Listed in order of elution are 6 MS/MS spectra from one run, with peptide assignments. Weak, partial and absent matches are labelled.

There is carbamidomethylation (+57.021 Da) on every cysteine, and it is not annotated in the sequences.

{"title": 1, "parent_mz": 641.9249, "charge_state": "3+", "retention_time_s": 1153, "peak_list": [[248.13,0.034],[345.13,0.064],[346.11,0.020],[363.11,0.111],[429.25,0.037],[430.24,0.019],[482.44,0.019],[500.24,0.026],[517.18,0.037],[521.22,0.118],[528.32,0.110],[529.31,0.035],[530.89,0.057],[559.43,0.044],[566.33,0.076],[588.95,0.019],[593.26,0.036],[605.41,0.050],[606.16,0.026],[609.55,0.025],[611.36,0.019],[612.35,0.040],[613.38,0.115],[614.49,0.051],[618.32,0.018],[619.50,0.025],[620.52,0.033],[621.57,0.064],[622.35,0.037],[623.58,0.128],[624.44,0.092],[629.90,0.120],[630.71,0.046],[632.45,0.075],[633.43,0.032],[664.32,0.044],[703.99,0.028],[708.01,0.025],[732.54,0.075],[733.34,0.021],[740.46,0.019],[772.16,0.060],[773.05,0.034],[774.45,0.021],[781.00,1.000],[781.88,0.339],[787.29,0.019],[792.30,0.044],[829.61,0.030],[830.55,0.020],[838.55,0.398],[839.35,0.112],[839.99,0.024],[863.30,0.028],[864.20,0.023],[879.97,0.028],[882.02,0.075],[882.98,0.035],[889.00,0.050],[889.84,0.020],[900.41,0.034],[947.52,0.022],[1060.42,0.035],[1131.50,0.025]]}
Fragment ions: y5 = 612.35 | y6 +Q = 740.46 | y7 +C = 900.41 | y8 +C = 1060.42 | y8^2+ = 530.89 | y9 +A = 1131.50 | y9^2+ = 566.33 | y11^2+ +FQ = 703.99 | y12^2+ +G = 732.54 | y13^2+ +P = 781.00 | y13^3+ = 521.22 | y14^2+ +D = 838.55 | y15^2+ +S = 882.02 | b2 +CS = 248.13 | b3 +D = 363.11 | b5 +PG = 517.18 | b6 +F = 664.32 | b7 +Q = 792.30 | b8 +A = 863.30 | b15^2+ = 889.00 | b3-18 = 345.13
Candidate sequences:
1. CSDPGFQACCQNDVHK at M+1 [near certain, 99%]
PTMs: only the fixed ones; Cleavages seen: 12 of 15; Protein: Pherophorin domain-containing protein (CHLRE_24g755997v5, A0A2K3CN56); Location: 123-138; Organism: Chlamydomonas reinhardtii; Measured neutral mass: 1922.753 Da (M+1 peak)

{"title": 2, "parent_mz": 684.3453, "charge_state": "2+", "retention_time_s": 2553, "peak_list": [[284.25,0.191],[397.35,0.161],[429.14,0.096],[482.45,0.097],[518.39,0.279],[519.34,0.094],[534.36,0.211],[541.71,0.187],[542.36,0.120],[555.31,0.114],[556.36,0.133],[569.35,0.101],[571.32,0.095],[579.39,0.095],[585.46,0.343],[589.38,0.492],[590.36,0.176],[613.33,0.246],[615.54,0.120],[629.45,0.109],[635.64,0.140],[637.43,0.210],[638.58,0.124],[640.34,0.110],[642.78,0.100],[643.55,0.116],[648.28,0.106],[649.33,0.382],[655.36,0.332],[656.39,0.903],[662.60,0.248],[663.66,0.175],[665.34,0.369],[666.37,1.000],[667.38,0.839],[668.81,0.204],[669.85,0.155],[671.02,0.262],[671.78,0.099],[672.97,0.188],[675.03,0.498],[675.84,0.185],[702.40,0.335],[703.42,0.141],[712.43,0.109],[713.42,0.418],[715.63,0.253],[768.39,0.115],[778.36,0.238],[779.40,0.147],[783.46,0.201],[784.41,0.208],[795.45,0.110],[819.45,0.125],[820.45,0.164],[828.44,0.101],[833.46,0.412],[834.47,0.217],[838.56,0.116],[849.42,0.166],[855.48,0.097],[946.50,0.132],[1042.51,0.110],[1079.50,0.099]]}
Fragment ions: y5 = 518.39 | y6 +A = 589.38 | y7 +I = 702.40 | y8 +M = 833.46 | b5 = 534.36 | b6 +M = 665.34 | b7 +I = 778.36 | b8 +A = 849.42 | y6-18 = 571.32 | y9 or b9-17 = 946.50 | precursor-18^2+ = 675.03 | y5 13C = 519.34 | y6 13C = 590.36 | y7 13C = 703.42 | b7 13C = 779.40 | y8 13C = 834.47
Candidate sequences:
1. YADALMIANTAGR at M+1 [very likely, 90%]
PTMs: none; Cleavages seen: 4 of 12; Protein: Uncharacterized protein (CHLRE_12g522450v5, A8J5T5); Location: 658-670; Organism: Chlamydomonas reinhardtii; Measured neutral mass: 1366.676 Da (M+1 peak)

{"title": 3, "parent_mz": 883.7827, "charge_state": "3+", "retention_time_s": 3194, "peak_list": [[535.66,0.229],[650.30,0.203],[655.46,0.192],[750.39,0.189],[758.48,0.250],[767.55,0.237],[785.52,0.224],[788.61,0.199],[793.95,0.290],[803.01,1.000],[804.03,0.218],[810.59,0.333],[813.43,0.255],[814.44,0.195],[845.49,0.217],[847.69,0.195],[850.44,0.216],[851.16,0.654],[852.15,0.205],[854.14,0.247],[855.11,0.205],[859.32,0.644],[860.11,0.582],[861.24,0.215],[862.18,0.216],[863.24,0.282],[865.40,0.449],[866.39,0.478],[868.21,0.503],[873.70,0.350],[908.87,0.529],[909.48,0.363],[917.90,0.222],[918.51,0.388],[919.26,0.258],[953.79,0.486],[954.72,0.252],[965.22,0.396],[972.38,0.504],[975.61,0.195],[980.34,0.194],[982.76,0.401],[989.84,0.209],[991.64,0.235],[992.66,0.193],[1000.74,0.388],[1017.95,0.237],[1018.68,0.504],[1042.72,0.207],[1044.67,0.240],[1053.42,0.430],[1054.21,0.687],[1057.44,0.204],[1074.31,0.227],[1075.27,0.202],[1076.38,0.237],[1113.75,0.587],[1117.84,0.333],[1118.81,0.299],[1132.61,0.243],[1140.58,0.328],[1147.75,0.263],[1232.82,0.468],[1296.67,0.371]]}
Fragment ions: y9 = 975.61 | y15^2+ = 854.14 | y17^2+ +AG = 917.90 | y19^2+ +EA = 1017.95 | b8 = 813.43 | y18^2+ or b18^2+ = 953.79 | y20^2+ or b20^2+ = 1053.42
Candidate sequences:
1. AIVEEAEAAGTYVCAHAYTPAAILR at M+2 [long shot, 35%]
2. anything else [likely, 65%]
Measured neutral mass: 2648.326 Da (M+2 peak)

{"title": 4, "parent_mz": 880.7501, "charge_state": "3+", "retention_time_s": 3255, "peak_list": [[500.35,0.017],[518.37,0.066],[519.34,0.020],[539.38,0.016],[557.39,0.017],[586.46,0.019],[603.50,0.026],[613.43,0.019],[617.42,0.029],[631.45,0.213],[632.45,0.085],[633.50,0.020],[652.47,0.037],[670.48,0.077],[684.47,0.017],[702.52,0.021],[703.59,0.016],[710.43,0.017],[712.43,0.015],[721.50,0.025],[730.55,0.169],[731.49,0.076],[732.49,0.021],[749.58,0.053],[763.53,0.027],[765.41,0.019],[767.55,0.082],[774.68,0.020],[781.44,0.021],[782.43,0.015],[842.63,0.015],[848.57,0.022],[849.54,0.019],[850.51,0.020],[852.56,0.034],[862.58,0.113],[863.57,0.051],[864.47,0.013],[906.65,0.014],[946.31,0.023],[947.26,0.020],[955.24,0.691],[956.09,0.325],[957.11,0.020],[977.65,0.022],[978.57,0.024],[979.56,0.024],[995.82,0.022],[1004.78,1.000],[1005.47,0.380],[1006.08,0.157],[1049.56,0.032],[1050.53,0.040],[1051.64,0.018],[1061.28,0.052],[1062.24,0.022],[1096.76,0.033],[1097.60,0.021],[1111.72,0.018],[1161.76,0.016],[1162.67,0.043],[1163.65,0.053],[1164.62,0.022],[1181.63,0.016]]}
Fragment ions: y17^2+ = 955.24 | y18^2+ +V = 1004.78 | y19^2+ +I = 1061.28 | y20^2+ +A = 1096.76 | b5 = 518.37 | b6 +I = 631.45 | b7 +V = 730.55 | b5 13C = 519.34 | b6 13C = 632.45 | b7 13C = 731.49
Candidate sequences:
1. GFELAIVPSPNQDNPLM[+15.9949]DGYTTDK at M+2 [likely, 70%]
2. GFELAIVPSPN[+0.9840]QDNPLM[+15.9949]DGYTTDK at M+1 [long shot, 10%]
3. GFELAIVPSPNQDN[+0.9840]PLM[+15.9949]DGYTTDK at M+1 [long shot, 10%]
4. anything else [long shot, 10%]
A deamidated peptide is hard to tell from a heavier isotope of the unmodified one.
Protein: superoxide dismutase (MSD3, A8J3M8); Location: 206-229; Organism: Chlamydomonas reinhardtii; Measured neutral mass: 2639.228 Da (M+2 peak)

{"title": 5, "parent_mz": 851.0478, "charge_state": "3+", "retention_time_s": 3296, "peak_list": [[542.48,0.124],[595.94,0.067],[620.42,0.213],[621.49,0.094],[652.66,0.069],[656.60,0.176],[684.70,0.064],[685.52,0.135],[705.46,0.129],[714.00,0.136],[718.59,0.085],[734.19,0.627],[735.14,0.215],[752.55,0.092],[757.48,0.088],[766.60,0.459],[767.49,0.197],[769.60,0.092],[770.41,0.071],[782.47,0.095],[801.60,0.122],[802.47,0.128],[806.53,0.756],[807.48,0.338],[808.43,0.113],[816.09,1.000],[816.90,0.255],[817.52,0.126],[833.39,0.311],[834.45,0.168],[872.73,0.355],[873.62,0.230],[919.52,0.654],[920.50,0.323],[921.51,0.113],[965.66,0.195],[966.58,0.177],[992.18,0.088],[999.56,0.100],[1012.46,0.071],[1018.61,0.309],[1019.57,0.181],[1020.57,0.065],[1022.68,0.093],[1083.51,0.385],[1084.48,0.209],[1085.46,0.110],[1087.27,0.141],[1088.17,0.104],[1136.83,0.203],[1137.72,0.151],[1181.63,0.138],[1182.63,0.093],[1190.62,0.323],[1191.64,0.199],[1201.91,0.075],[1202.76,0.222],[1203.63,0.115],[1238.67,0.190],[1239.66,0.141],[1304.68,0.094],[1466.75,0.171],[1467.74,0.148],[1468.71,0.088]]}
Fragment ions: y5 = 620.42 | y6 +W = 806.53 | y7 +L = 919.52 | y8 +V = 1018.61 | y9 +Y = 1181.63 | y10 +G = 1238.67 | y11^2+ +M = 685.52 | y12 +P = 1466.75 | y12^2+ = 734.19 | y13^2+ +A = 769.60 | y17^2+ = 992.18 | b10 = 1012.46 | b11 +A = 1083.51 | b11^2+ = 542.48 | b13^2+ +PM = 656.60 | b14^2+ +G = 684.70 | b15^2+ +Y = 766.60 | b16^2+ +V = 816.09 | b17^2+ +L = 872.73 | b18^2+ +W = 965.66 | b19^2+ +N = 1022.68 | b20^2+ +E = 1087.27 | b21^2+ +V = 1136.83 | b22^2+ +M = 1201.91 | b15-18^2+ = 757.48 | y5 13C = 621.49 | y6 13C = 807.48 | y7 13C = 920.50 | y8 13C = 1019.57 | b11 13C = 1084.48 | y9 13C = 1182.63 | y10 13C = 1239.66 | y12 13C = 1467.74
Candidate sequences:
1. SGHPGMPMGCAPMGYVLWNEVMK at M+2 [near certain, 98%]
PTMs: only the fixed ones; Cleavages seen: 14 of 22; Protein: transketolase (CHLRE_02g080200v5, A8IAN1); Location: 75-97; Organism: Chlamydomonas reinhardtii; Measured neutral mass: 2550.122 Da (M+2 peak)

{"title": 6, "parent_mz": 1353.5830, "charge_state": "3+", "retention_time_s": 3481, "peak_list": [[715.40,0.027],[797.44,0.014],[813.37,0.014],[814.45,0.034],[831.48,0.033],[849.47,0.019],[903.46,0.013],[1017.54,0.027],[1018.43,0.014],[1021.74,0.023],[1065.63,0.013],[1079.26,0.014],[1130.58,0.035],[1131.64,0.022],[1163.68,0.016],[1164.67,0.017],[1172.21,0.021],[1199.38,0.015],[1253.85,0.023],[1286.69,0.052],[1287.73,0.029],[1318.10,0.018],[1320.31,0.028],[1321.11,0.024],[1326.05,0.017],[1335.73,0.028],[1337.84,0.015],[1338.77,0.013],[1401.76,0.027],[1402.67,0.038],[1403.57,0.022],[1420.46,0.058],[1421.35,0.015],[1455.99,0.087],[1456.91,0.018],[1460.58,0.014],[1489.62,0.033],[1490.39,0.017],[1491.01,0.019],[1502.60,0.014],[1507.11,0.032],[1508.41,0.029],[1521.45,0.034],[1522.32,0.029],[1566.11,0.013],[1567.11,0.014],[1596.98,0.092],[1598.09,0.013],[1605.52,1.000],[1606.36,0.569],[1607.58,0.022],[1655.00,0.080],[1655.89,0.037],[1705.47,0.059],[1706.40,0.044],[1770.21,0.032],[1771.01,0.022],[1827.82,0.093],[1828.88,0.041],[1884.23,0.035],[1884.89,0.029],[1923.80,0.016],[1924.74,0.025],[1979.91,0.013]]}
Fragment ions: y12 = 1402.67 | y23^2+ = 1420.46 | y27^2+ = 1605.52 | y30^2+ +ETV = 1770.21 | y31^2+ +D = 1827.82 | y32^2+ +I = 1884.23 | b9 = 1017.54 | y27-18^2+ = 1596.98 | b7-18 = 831.48 | b10-18 = 1130.58 | y24^2+ or b25-18^2+ = 1455.99 | y12 13C = 1403.57
Candidate sequences:
1. QYIDETVPAMAFGEYWDSCEYTDGVLN[+0.9840]YNQDAHR [toss-up, 55%]
2. QYIDETVPAMAFGEYWDSCEYTDGVLNYNQDAHR at M+1 [long shot, 20%]
3. QYIDETVPAMAFGEYWDSCEYTDGVLNYN[+0.9840]QDAHR [long shot, 15%]
4. anything else [long shot, 10%]
A deamidated peptide is hard to tell from a heavier isotope of the unmodified one.
Protein: Alpha-amylase (CHLRE_08g362450v5, A0A2K3DGK5); Location: 488-521; Organism: Chlamydomonas reinhardtii; Measured neutral mass: 4057.727 Da

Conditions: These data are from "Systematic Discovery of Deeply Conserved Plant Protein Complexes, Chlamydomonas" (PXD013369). Organism of origin: Chlamydomonas reinhardtii. Recorded for this sample: run type: fraction series; material: whole cells; fraction: 50. Digestion protease: trypsin. The experiment used CID for fragmentation. Expect fragment mass errors of up to 0.5 m/z.